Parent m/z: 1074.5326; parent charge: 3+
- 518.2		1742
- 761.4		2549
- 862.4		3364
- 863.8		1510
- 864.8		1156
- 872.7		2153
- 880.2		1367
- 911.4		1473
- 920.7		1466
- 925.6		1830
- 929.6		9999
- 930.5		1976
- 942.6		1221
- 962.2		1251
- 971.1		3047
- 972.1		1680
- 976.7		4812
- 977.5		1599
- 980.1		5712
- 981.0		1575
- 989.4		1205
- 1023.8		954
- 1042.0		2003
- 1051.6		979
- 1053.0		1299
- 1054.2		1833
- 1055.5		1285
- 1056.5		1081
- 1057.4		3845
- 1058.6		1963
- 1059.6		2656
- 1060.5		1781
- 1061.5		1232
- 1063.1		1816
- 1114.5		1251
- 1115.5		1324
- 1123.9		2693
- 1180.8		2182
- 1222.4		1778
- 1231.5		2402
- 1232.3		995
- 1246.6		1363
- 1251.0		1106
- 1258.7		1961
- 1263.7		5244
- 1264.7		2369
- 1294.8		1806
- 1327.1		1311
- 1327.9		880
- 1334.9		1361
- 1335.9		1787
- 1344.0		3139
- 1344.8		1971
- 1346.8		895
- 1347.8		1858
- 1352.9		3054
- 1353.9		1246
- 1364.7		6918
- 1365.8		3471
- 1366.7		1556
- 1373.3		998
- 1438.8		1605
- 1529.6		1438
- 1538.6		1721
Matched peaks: 518.2: y5, 761.4: y8, 862.4: y9, 976.7: y10, 1263.7: y12, 1364.7: y13, 1327.1: y26^2+, 911.4: b9, 1258.7: b12, 929.6: b18^2+, 980.1: b19^2+, 1180.8: b22^2+, 1352.9: b26^2+, 1538.6: b30^2+, 1059.6: y11-H2O, 1246.6: y12-NH3, 920.7: b18-H2O^2+, 971.1: b19-H2O^2+, 1114.5: b21-H2O^2+, 977.5: y10 M+1, 1060.5: y11-H2O M+1, 1264.7: y12 M+1, 1365.8: y13 M+1
Rank 1: VTRPN(deam)GGDLFTVGDAENITWTNTGSVGNSLK
Confidence in the match: 0.75
Competing matches: something unlisted (confidence 0.25)
Observed mass: 3220.576 Da

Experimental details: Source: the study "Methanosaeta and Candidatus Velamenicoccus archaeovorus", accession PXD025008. Sample details: run type: fraction series; organism: Methanosaeta and Candidatus Velamenicoccus archaeovorus (enrichment culture); material: cells; medium: methanogenic medium with limonene as carbon source; extract: 10 000 S pellet (10kS cells); fraction: gel slice 01. The digesting enzyme was trypsin. Data were collected with CID fragmentation on LTQ Orbitrap Velos. The fragment scans are low resolution (about ±0.5 m/z).